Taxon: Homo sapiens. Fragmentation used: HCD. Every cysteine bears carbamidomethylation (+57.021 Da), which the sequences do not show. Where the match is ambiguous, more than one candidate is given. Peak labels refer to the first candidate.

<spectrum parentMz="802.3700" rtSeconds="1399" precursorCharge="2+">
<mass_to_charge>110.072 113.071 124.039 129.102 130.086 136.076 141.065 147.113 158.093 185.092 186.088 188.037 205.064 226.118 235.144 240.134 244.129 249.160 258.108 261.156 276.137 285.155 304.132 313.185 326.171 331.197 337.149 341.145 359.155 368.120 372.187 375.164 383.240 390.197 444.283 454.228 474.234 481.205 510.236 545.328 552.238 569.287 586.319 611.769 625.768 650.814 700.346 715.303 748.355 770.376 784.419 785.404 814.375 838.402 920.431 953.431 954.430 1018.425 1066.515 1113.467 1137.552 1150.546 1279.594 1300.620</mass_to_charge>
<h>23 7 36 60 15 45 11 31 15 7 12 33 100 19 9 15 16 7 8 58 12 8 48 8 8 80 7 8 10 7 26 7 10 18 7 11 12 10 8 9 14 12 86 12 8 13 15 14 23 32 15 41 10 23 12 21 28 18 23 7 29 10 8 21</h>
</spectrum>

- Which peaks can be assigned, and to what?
  110.07 [immonium H], 129.10 [y1-18], 130.09 [y1-17], 136.08 [immonium Y], 141.07 [b2-64], 147.11 [y1], 205.06 [b2], 240.13 [b3-64], 244.13 [y2-17], 261.16 [y2], 276.14 [a3], 304.13 [b3], 326.17 [PVE internal], 368.12 [DHD internal], 372.19 [y3-18], 390.20 [y3], 474.23 [b5-64], 481.21 [LDHD internal], 586.32 [y5], 650.81 [y11(2+)], 700.35 [y12(2+)], 770.38 [precursor-64(2+)], 838.40 [y7], 953.43 [y8], 954.43 [b9-64], 1018.43 [b9], 1066.52 [y9], 1137.55 [y10], 1150.55 [b11-64], 1279.59 [b12-64], 1300.62 [y11]

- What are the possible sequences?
    GM[+15.9949]VYALDHDPVENK (confidence 0.90)